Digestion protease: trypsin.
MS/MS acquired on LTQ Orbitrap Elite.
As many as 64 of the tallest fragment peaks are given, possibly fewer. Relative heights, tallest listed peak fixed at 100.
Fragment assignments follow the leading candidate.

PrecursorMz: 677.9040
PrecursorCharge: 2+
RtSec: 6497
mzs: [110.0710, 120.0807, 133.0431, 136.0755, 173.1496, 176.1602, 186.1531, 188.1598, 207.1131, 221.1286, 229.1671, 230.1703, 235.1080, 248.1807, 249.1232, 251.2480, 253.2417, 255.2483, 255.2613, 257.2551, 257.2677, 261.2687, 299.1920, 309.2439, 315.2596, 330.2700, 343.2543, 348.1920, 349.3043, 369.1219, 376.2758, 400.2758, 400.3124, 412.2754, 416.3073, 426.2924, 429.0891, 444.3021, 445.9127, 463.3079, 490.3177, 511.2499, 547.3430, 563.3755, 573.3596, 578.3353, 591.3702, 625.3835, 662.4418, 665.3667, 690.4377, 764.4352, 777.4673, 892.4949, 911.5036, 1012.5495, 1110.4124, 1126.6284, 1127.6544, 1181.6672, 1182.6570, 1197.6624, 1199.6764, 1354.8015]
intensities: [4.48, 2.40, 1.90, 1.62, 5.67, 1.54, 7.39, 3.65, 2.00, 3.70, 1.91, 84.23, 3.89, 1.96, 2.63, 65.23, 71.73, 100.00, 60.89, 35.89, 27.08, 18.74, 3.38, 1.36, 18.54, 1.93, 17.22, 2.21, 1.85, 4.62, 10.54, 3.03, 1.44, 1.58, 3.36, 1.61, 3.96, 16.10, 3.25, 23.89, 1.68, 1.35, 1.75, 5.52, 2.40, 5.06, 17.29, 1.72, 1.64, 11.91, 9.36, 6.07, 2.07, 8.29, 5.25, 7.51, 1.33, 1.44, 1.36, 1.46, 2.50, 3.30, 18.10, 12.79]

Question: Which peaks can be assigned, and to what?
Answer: imm. F 120.0807 | whole tag 230.1703 | a1 315.2596 | b1 343.2543 | internal TFV 348.1920 | y1 376.2758 | a2 416.3073 | b2-H2O 426.2924 | b2 444.3021 | y2 463.3079 | a3 563.3755 | b3-H2O 573.3596 | y3 578.3353 | b3 591.3702 | a4 662.4418 | y4 665.3667 | b4 690.4377 | y5 764.4352 | b5 777.4673 | b6 892.4949 | y6 911.5036 | y7 1012.5495 | precursor 1354.8015

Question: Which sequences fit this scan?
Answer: [+229.1629]-LTFVSDSK[+229.1629] 99%